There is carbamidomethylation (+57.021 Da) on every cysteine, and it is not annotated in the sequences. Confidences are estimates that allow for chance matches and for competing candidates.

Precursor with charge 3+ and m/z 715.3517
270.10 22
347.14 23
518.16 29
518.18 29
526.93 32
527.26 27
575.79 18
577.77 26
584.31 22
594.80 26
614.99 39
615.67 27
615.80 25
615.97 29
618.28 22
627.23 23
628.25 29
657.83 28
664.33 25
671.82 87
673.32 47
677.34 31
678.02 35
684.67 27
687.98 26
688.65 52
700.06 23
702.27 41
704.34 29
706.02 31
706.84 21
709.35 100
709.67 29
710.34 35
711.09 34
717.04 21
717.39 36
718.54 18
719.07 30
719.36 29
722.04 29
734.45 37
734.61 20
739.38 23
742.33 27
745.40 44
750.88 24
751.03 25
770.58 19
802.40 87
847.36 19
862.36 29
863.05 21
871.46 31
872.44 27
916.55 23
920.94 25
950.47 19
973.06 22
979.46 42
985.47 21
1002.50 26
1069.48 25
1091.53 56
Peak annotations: y8+ = 802.40 | y10++ +HN = 527.26 | y14++ = 745.40 | y16++ +DH = 871.46 | y17+++ +T = 614.99 | b5+ = 518.18 | b10+ = 1091.53 | b12++ +HN = 671.82 | b18++ = 920.94 | b19++ +E = 985.47 | b8-H2O+ = 847.36 | precursor-H2O+++ = 709.35 | precursor-NH3+++ = 709.67
Candidate: DGETDHPIILHNSPSGAVER (0.90)
Monoisotopic mass: 2143.0294 Da; Mass error: +1.8 ppm; Bond coverage: 8 of 19; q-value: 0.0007; Protein: threonine--tRNA ligase (NEF87_001418, A0ABY6HNP2); Position in protein: 516-535; Measured neutral mass: 2143.033 Da

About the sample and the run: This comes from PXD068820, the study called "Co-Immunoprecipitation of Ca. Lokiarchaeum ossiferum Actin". Biological source: Candidatus Lokiarchaeum ossiferum. The sample: material: formaldehyde-crosslinked cell lysate; treatment: anti-Lokiactin antibody pull-down; extract: immunoprecipitation, on-bead digest. Enzymatic digestion was performed using trypsin. MS used: timsTOF HT.